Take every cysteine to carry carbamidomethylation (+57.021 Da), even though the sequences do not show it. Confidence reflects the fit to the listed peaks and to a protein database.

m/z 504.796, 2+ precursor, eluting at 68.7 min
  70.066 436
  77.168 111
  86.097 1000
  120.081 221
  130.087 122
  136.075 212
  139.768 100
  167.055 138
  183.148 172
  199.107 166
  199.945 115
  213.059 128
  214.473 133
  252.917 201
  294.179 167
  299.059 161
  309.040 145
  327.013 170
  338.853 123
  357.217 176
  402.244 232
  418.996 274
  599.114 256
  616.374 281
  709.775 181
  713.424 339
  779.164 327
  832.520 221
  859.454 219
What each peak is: 70.07: P immonium, 86.10: L/I immonium, 357.22: y6++, 402.24: y3, 616.37: y5, 713.42: y6
Top candidate: (pyro)-QALPTIINR, 90%
Monoisotopic mass: 1007.5764 Da; Share of listed intensity explained: 38%; Order taken from the database: Q1-L3, T5-I6, I7-R9

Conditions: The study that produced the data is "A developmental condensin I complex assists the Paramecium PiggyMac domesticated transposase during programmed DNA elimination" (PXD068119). The specimen is from Paramecium tetraurelia. The study asks how the Paramecium PiggyMac (Pgm) domesticated transposase and its PgmL partners are targeted during programmed DNA elimination. Proximity labelling proteomes of Pgm and PgmL4a revealed condensin I subunits, and immunoprecipitations of a developmental condensin tested its physical links to the cleavage machinery. Proximity-labelled proteins separated in gel; plugs destained, reduced (DTT), alkylated (IAA), trypsin digested, ZipTip desalted; nano-LC C18 98-min gradient on Q Exactive Plus, positive mode, Top20 HCD DDA. Protein cleavage by trypsin.